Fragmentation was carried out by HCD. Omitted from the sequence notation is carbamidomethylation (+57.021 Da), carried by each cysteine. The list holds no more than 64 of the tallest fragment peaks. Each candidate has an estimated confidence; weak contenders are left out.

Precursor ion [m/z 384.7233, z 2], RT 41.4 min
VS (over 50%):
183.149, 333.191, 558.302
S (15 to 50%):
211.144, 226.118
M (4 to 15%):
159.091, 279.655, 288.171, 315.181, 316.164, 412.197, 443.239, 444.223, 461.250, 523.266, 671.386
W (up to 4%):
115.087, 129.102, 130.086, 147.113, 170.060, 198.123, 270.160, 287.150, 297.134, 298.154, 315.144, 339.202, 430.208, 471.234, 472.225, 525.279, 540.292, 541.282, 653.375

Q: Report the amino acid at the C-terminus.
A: Lysine [K].

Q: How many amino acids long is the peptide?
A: Residues: 6.

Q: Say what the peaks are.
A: y1 +K at 147.113, y2 +W at 333.191, y3 +Q at 461.250, y4 +P at 558.302, y4 2+ at 279.655, y5 +L at 671.386, b2 +PL at 211.144, y1-H2O at 129.102, y1-NH3 at 130.086, y2-H2O at 315.181, y2-NH3 at 316.164, y3-H2O at 443.239, y3-NH3 at 444.223, y4-H2O at 540.292, a2 at 183.149, int PQ-CO at 198.123, int PQ at 226.118, int QW-CO at 287.150, int QW at 315.144, int LPQ at 339.202, int PQW at 412.197, int LPQW at 525.279, Imm-W at 159.091

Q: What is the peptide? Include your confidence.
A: PLPQWK 99%